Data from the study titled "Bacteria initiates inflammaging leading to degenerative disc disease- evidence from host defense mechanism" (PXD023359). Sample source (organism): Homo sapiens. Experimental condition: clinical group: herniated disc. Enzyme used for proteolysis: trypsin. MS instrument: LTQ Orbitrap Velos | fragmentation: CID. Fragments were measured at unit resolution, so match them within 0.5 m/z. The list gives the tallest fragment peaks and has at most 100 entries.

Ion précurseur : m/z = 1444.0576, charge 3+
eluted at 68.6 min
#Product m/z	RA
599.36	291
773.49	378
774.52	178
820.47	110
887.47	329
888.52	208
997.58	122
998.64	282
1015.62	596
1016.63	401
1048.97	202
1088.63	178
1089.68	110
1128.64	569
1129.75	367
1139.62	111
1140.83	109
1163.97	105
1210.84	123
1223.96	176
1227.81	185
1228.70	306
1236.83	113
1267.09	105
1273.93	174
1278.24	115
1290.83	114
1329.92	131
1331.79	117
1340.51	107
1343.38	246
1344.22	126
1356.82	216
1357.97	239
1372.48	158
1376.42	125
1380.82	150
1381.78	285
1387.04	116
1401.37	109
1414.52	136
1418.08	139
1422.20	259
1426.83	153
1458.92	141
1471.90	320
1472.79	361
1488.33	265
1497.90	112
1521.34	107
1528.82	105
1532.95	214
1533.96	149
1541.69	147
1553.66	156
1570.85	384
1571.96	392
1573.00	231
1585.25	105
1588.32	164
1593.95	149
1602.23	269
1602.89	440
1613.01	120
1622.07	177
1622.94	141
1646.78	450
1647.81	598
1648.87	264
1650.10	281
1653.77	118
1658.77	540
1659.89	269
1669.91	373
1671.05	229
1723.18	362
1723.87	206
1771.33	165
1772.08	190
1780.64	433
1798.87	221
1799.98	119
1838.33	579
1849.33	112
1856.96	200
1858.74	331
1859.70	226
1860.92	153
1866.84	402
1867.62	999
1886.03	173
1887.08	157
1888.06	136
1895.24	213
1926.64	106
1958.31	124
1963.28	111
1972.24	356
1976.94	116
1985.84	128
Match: FLGPEIFFHPEFANPDFTQPISEVVDEVIQNC[Propionamide]PIDVR
Conf.: fairly high, 90%
Calculated monoisotopic mass: 4329.1092 Da
Share of listed intensity explained: 39%
Source protein: Actin-related protein 3 (ACTR3, P61158)
Protein positions: 276-312
Organism: Homo sapiens
Residues the ladder does not order: F1-H9, P10-A13, P15-D16, F17-I21, E27-V28, P33-R37
Explained peaks:
1015.62  y8
1128.64  y9
1658.77  b29^2+
1646.78  b14
1866.84  b32^2+
1016.63  y8 13C
1571.96  y13 13C
1570.85  y13
773.49  y6
1669.91  y14
1129.75  y9 13C
1472.79  y12 13C
887.47  y7
1471.90  y12
599.36  y5
1671.05  y14 13C
1798.87  y15
1356.82  y11
1532.95  b13
888.52  y7 13C
1227.81  y10 or y21-H2O^2+
1088.63  b9
774.52  y6 13C
1622.07  y28^2+
1886.03  y16
1887.08  y16 13C
1380.82  b24^2+
1533.96  b13 13C
997.58  y8-H2O
1799.98  y15 13C
1236.83  y21^2+
1089.68  b9 13C